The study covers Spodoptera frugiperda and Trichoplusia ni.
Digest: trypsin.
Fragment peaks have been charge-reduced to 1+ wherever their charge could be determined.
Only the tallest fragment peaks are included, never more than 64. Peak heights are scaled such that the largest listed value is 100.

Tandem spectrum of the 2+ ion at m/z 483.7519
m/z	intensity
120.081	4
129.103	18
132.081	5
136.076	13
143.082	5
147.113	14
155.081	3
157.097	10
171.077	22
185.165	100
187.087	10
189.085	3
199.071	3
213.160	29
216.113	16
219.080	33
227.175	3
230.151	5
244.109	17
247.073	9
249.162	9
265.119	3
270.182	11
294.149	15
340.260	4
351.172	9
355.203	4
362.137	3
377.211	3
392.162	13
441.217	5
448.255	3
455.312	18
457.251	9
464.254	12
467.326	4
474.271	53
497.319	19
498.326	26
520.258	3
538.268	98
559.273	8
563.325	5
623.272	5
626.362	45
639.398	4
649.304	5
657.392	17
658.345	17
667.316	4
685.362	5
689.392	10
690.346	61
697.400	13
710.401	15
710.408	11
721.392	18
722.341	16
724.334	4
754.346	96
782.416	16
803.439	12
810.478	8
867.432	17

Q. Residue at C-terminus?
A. Residue: lysine (K).

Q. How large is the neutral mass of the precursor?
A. In daltons, 965.489, from (m/z − 1.00728) × 2.

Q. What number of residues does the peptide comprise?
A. Residues: 8.

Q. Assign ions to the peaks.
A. 147.113 [y1 +K] | 294.149 [y2 +M[Oxidation]] | 441.217 [y3 +F] | 538.268 [y4 +P] | 667.316 [y5 +E] | 754.346 [y6 +S] | 867.432 [y7 +L] | 213.160 [b2 +VL] | 129.103 [y1-H2O] | 230.151 [y2-CH4SO] | 474.271 [y4-CH4SO] | 520.258 [y4-H2O] | 649.304 [y5-H2O] | 690.346 [y6-CH4SO] | 185.165 [a2] | 392.162 [internal PFM[Oxidation]] | 120.081 [F immonium]

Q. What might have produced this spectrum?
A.
1. VLSEPFM[Oxidation]K - 99%

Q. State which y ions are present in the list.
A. y1, y2, y3, y4, y5, y6 and y7.

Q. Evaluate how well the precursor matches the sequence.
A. The deviation from the calculated m/z of 483.7519 is 0.0 ppm.

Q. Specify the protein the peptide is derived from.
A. ATP-dependent helicase brm (LOC118262304, A0A2H1W267, Spodoptera frugiperda), residues 1547 to 1554; number of other genes with the same peptide: 1.